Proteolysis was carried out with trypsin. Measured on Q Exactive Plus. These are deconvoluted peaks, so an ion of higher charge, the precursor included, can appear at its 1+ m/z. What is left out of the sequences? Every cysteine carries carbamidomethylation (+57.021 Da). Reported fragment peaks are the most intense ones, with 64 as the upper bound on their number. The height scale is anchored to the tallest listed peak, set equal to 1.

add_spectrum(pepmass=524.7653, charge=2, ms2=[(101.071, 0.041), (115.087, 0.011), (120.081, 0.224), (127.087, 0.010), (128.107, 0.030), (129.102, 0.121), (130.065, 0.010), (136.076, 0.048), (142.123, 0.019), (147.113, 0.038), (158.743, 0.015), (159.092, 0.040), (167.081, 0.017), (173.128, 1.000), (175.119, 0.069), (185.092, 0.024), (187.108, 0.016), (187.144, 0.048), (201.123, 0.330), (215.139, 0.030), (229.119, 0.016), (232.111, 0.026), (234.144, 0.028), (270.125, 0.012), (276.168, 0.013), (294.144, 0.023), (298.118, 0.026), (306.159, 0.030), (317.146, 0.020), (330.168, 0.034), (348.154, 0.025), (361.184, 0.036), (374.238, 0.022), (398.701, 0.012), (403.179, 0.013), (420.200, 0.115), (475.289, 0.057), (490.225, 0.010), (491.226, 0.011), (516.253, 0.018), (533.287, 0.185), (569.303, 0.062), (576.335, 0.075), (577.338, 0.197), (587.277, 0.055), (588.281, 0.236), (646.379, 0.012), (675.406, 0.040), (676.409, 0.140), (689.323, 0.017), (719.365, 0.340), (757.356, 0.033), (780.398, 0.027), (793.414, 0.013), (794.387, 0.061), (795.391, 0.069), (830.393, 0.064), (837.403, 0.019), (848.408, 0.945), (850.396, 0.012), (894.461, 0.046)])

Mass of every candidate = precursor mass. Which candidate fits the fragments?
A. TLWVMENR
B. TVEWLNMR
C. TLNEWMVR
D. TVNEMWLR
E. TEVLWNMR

TVEWLNMR, listed as B.

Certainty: 0.99
Fragment annotation: 159.092 W immonium; 173.128 a2; 175.119 y1; 201.123 b2; 229.119 int(VE); 306.159 y2; 330.168 b3; 403.179 y3-NH3; 420.200 y3; 533.287 y4; 719.365 y5; 830.393 y6-H2O; 848.408 y6